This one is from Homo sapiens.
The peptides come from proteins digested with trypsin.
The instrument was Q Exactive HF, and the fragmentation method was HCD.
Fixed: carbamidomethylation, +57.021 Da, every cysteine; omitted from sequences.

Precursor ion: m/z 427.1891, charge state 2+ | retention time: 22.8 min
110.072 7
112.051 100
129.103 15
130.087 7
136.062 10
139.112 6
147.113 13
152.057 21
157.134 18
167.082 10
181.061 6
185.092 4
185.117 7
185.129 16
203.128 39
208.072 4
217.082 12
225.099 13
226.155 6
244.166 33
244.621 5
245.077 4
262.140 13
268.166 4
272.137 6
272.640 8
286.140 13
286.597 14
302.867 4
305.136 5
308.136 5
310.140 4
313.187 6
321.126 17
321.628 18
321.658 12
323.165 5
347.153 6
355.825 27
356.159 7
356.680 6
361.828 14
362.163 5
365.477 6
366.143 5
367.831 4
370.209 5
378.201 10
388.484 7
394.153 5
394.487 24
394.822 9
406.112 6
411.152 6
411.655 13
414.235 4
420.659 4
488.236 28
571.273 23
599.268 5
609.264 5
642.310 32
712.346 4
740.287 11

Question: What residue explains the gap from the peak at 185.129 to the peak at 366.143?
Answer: A gap of 181.014 fits threonine (T) with phosphorylation, residue mass 181.014.

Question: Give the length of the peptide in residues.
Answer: Peptide length = 7 residues.

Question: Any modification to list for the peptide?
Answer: Yes. Modification entry: phosphorylation on T3.

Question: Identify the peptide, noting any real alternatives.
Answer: LAT[+79.9663]PEDK
Estimated confidence: confident, 99%
Next best: -

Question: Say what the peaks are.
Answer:
- y1-H2O, 129.10
- y1-NH3, 130.09
- y1, 147.11
- a2, 157.13
- b2, 185.13
- y4^2+, 244.62
- y2, 262.14
- b3-H3PO4, 268.17
- y5-H3PO4^2+, 286.14
- y6-H3PO4^2+, 321.66
- b3, 366.14
- prec-H3PO4^2+, 378.20
- y4, 488.24
- y5-H3PO4, 571.27
- y6-H3PO4, 642.31
- y6, 740.29